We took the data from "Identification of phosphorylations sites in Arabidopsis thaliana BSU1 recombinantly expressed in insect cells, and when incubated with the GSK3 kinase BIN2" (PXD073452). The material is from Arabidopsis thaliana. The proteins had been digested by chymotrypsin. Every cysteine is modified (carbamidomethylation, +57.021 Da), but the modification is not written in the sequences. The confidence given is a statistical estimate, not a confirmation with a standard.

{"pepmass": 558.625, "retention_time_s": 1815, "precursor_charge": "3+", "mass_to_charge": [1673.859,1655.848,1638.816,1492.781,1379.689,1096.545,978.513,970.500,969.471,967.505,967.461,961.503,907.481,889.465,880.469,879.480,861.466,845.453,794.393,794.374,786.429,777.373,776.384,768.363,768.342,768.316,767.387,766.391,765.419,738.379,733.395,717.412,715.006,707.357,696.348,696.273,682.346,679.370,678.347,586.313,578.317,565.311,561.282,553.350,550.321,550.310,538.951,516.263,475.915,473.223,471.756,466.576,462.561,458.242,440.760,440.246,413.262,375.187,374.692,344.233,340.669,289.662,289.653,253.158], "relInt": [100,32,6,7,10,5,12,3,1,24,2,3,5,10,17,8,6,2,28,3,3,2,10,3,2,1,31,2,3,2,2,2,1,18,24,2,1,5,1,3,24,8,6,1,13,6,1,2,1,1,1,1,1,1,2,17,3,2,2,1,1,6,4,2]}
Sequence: IRGNHESLAMNRIY
Posterior probability: 99%
Mods: none
Formula: C71H116N24O21S
Monoisotopic mass: 1672.8468 Da
Matched intensity: 73%
Bonds covered: 8 of 13
Measured neutral mass: 1672.853 Da
Fragment assignments:
  565.311 y4
  696.348 y5
  767.387 y6
  880.469 y7
  967.505 y8
  1096.545 y9
  578.317 b5
  289.662 b5++
  707.357 b6
  794.393 b7
  907.481 b8
  978.513 b9
  1379.689 b12
  1492.781 b13
  561.282 b5-NH3
  776.384 b7-H2O
  777.373 b7-NH3
  889.465 b8-H2O
  738.379 b13-NH3++
  550.321 a5
  766.391 a7
  879.480 a8
  1673.859 precursor